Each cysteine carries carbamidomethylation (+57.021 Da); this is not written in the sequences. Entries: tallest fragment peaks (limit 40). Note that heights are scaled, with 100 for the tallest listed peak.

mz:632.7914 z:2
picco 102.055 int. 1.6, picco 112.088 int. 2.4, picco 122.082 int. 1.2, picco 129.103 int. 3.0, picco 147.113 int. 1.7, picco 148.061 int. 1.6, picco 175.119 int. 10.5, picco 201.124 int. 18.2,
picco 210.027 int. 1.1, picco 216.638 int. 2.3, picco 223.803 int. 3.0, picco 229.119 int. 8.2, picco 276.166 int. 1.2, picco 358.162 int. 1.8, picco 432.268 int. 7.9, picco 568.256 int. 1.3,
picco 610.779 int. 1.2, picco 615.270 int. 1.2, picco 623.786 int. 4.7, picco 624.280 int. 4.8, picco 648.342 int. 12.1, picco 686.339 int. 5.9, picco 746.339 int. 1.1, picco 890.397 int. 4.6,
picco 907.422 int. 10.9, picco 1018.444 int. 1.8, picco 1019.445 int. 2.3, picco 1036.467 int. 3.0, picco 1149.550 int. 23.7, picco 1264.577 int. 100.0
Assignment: DLEGSDTDTRR (prob. 0.99)
Mods: none
Elemental formula: C48H81N17O23
Monoisotopic mass: 1263.5691 Da
Explained intensity: 89%
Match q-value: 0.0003
Species: Saccharomyces cerevisiae
Measured neutral mass: 1263.568 Da
Stretches of unproven order: G4-D6, T7-D8, T9-R10
Peak assignments: [(175.12, "y1"), (432.27, "y3"), (648.34, "y5"), (907.42, "y8"), (1036.47, "y9"), (1149.55, "y10"), (229.12, "b2"), (358.16, "b3"), (746.34, "y6-17"), (890.40, "y8-17"), (1019.45, "y9-17"), (201.12, "a2"), (623.79, "precursor-18(2+)"), (624.28, "precursor-17(2+)"), (1264.58, "precursor"), (102.06, "immonium E"), (112.09, "immonium R-17")]

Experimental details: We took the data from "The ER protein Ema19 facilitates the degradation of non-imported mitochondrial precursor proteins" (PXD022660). The study's record names Chlamydomonas reinhardtii and Saccharomyces cerevisiae. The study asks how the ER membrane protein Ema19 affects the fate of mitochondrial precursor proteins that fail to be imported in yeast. Yeast grown in full glucose medium, glass-bead lysis, GFP-Trap pull-down, on-bead trypsin digest, C18 stage tips; 30 cm C18 column, 90 min gradient, Q Exactive HF, data-dependent top15 HCD. Recorded for this sample: material: cell lysate; medium: full medium with 2% glucose; extract: GFP-Trap co-immunoprecipitation, on-bead tryptic digest. Protease: trypsin. Data were collected on Q Exactive HF. Where isotope peaks gave a fragment's charge, it was converted to its singly charged m/z.